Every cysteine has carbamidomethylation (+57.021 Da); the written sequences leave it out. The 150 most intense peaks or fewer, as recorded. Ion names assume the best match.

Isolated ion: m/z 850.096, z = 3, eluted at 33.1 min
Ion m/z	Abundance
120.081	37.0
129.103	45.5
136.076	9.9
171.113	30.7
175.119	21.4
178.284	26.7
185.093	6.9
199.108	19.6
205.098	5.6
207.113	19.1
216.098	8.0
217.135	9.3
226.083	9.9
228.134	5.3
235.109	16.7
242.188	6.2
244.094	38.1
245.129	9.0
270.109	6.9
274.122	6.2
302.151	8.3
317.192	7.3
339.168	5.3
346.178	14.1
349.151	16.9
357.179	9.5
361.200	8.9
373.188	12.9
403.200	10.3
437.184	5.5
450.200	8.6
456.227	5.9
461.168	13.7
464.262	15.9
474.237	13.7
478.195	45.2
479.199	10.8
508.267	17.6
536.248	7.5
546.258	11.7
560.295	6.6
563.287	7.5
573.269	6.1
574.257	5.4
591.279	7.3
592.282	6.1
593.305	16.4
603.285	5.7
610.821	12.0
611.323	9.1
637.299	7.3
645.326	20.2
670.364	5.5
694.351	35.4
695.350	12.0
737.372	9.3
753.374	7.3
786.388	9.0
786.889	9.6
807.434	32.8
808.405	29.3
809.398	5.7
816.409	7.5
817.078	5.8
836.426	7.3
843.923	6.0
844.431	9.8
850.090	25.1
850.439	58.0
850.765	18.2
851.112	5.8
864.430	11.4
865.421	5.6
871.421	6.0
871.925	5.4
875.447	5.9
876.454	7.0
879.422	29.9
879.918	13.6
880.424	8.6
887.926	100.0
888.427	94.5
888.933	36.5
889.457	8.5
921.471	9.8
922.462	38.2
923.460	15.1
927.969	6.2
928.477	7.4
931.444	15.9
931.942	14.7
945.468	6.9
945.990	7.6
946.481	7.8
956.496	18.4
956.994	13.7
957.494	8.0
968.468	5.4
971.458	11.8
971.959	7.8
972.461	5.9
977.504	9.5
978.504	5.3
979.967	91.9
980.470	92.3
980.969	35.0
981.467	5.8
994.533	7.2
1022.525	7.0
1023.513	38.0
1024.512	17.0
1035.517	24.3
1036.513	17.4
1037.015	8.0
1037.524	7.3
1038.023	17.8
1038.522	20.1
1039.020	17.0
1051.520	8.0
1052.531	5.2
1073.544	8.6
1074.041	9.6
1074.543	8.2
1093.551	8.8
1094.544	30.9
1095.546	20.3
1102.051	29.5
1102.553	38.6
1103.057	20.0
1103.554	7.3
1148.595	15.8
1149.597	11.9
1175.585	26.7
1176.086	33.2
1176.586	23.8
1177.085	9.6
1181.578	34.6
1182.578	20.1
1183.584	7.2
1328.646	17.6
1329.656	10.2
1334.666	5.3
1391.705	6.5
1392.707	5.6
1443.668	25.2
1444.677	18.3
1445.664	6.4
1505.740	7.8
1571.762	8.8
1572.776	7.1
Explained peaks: Imm-F at 120.081 | Imm-Y at 136.076 | a2 at 171.113 | y1 at 175.119 | b2 at 199.108 | FG internal at 205.098 | PF-CO internal at 217.135 | GGL internal at 228.134 | LK internal at 242.188 | PF internal at 245.129 | PFG internal at 302.151 | y3 at 317.192 | y6-NH3^2 at 339.168 | b3 at 346.178 | PFGA internal at 373.188 | b4 at 403.200 | b5-H2O at 456.227 | y4 at 464.262 | b5 at 474.237 | PFGAY internal at 536.248 | y5 at 593.305 | b12^2 at 610.821 | b12^2+i at 611.323 | b6 at 637.299 | y6 at 694.351 | y6+i at 695.350 | y14^2 at 786.388 | y14^2+i at 786.889 | y7 at 807.434 | y23^3 at 816.409 | a9 at 836.426 | precursor-NH3^3 at 844.431 | precursor^3 at 850.090 | b9 at 864.430 | b17^2 at 871.421 | b17^2+i at 871.925 | y8 at 922.462 | y8+i at 923.460 | b18^2 at 927.969 | b18^2+i at 928.477 | y18^2 at 956.496 | y18^2+i at 956.994 | y18^2+2i at 957.494 | b10 at 977.504 | b10+i at 978.504 | y9 at 1023.513 | y9+i at 1024.512 | y19^2 at 1038.023 | y19^2+i at 1038.522 | y19^2+2i at 1039.020 | y20^2 at 1073.544 | y20^2+i at 1074.041 | y20^2+2i at 1074.543 | y21-NH3^2 at 1093.551 | y10 at 1094.544 | y10+i at 1095.546 | y21^2 at 1102.051 | y21^2+i at 1102.553 | y21^2+2i at 1103.057 | y21^2+3i at 1103.554 | y22^2 at 1175.585 | y22^2+i at 1176.086 | y22^2+2i at 1176.586 | y22^2+3i at 1177.085 | y11 at 1181.578 | y11+i at 1182.578 | y11+2i at 1183.584 | y12 at 1328.646 | y12+i at 1329.656 | y13 at 1443.668 | y13+i at 1444.677 | y14 at 1571.762 | y14+i at 1572.776
Likeliest peptide: TPFGAYGGLLKDFSATDLTEFAAR [99%]
Modified residues: none
Formula: C117H174N28O36
Share of listed intensity explained: 46%
Bonds covered: 20 of 23
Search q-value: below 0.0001
From protein: 3-ketoacyl-CoA thiolase, mitochondrial (Acaa2, Q8BWT1)
Protein's organism: Mus musculus
Precursor neutral mass: 2547.266 Da
Order not fixed by the main ion series: G7-L9
Probably mixed in: SFNEIPSPGDNGWLNLYHFWR/3 at m/z 850.40, with b2 at 235.109 | b3 at 349.151 | y2 at 361.200 | b4 at 478.195 | y3 at 508.267 | b5 at 591.279 | y4 at 645.326 | y6 at 921.471 | y7 at 1035.517 | y8 at 1148.595 | y10 at 1391.705 | y11 at 1505.740

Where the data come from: organism=Mus musculus. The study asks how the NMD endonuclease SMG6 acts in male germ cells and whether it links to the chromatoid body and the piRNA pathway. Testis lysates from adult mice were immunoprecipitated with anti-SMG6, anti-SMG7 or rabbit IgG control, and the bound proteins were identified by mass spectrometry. Recorded for this sample: material: chromatoid body from testis; genotype: Smg6 germ-cell conditional knockout (Ngn3-Cre); extract: DDX4 immunoprecipitation (chromatoid body isolation). Protease used: trypsin. The fragmentation method was HCD, and the measurements were made on LTQ Orbitrap Elite.